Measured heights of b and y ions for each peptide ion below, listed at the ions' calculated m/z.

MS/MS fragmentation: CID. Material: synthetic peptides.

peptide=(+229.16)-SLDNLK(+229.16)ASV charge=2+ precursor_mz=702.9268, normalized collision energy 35
317.20 11 b1+
430.29 8 b2+
544.83 9 y8++
545.31 100 b3+
565.35 67 b6++
600.87 55 b7++
633.41 17 y4+
644.39 50 b8++
659.36 12 b4+
746.50 9 y5+
772.44 12 b5+
860.54 94 y6+
975.57 21 y7+
1088.65 13 y8+
1129.70 2 b6+

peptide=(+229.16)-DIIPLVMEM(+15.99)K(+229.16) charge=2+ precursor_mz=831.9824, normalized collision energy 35
345.20 38 b1+
458.28 56 b2+
571.37 100 b3+
781.50 12 b5+
783.39 12 y4+
880.57 12 b6+
1011.61 6 b7+
1092.60 81 y7+
1140.65 12 b8+
1205.68 12 y8+

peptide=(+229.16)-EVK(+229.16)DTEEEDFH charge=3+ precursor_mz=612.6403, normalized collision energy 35
303.15 8 y2+
465.79 8 b4++
516.31 1 b5++
580.83 5 b6++
645.35 5 b7++
709.87 5 b8++
767.39 100 b9++
805.30 4 y6+
840.92 29 b10++
906.35 1 y7+

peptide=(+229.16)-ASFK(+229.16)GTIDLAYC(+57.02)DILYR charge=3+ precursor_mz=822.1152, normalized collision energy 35
301.21 2 b1+
338.18 1 y2+
388.24 1 b2+
446.79 4 b4++
451.27 1 y3+
475.30 3 b5++
525.82 13 b6++
535.31 1 b3+
564.35 27 y4+
582.36 7 b7++
639.88 100 b8++
679.38 3 y5+
696.42 22 b9++
707.86 2 y11++
731.94 36 b10++
758.38 4 y12++
786.89 4 y13++
813.47 7 b11++
839.41 6 y6+
892.57 1 b4+
893.48 4 b12++
951.00 55 b13++
965.52 4 y14++
1002.47 8 y7+
1007.54 11 b14++
1039.05 1 y15++
1050.63 3 b6+
1064.08 8 b15++
1073.51 8 y8+
1082.57 8 y16++
1145.61 8 b16++
1163.72 2 b7+
1186.59 19 y9+
1278.75 1 b8+
1301.62 4 y10+
1414.70 2 y11+

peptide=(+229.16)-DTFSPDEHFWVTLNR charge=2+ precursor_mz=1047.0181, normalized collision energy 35
345.20 18 b1+
402.25 7 y3+
446.24 16 b2+
503.29 13 y4+
579.77 15 b8++
593.31 25 b3+
601.31 4 y9++
602.36 18 y5+
653.30 16 b9++
680.35 44 b4+
707.35 5 y11++
746.34 11 b10++
750.87 5 y12++
777.40 5 b5+
788.44 27 y6+
795.87 20 b11++
824.40 5 y13++
846.40 4 b12++
874.92 18 y14++
892.42 100 b6+
902.94 4 b13++
935.51 25 y7+
959.96 15 b14++
1021.47 31 b7+
1072.57 38 y8+
1158.53 13 b8+
1201.61 93 y9+
1305.59 18 b9+
1316.64 4 y10+
1413.69 62 y11+
1491.67 11 b10+
1500.72 33 y12+
1590.74 11 b11+
1647.79 13 y13+
1691.79 2 b12+
1748.84 16 y14+
1918.92 13 b14+

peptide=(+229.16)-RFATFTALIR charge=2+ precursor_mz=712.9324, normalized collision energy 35
288.20 3 y2+
386.27 25 b1+
401.29 6 y3+
411.25 1 y7++
446.77 3 y8++
472.32 9 y4+
477.27 10 b6++
512.79 48 b7++
520.30 3 y9++
533.34 8 b2+
569.33 100 b8++
573.37 16 y5+
604.38 16 b3+
625.88 65 b9++
705.42 24 b4+
821.49 12 y7+
852.49 6 b5+
892.53 24 y8+
953.54 7 b6+
1024.58 16 b7+
1039.59 82 y9+
1137.66 43 b8+
1250.75 76 b9+

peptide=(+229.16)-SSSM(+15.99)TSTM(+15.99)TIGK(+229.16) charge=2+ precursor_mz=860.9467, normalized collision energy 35
317.20 11 b1+
376.28 29 y1+
404.23 12 b2+
433.30 100 y2+
491.27 18 b3+
546.38 32 y3+
638.30 14 b4+
647.43 34 y4+
702.85 2 y11++
739.35 16 b5+
794.46 11 y5+
826.38 12 b6+
895.51 12 y6+
927.43 12 b7+
982.54 25 y7+
1074.46 11 b8+
1083.59 20 y8+
1175.51 12 b9+
1230.63 5 y9+
1288.60 32 b10+
1317.66 5 y10+
1345.62 7 b11+
1404.69 7 y11+

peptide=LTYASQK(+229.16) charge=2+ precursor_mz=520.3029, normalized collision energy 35
215.14 6 b2+
331.71 1 y4++
376.28 64 y1+
378.20 11 b3+
413.24 100 y5++
449.24 37 b4+
463.76 9 y6++
504.33 69 y2+
536.27 8 b5+
591.37 83 y3+
662.40 35 y4+
664.33 19 b6+
825.47 14 y5+

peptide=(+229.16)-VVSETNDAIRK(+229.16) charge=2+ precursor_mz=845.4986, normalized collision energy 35
329.24 17 b1+
376.28 29 y1+
428.31 18 b2+
515.34 12 b3+
523.81 5 y7++
532.38 4 y2+
588.33 1 y8++
631.85 3 y9++
644.38 21 b4+
645.46 9 y3+
657.86 14 b10++
681.38 10 y10++
716.50 100 y4+
745.43 9 b5+
859.47 3 b6+
945.57 5 y6+
974.50 93 b7+
1045.54 6 b8+
1046.62 22 y7+
1158.62 8 b9+
1175.66 8 y8+
1262.69 30 y9+
1314.72 18 b10+
1361.76 30 y10+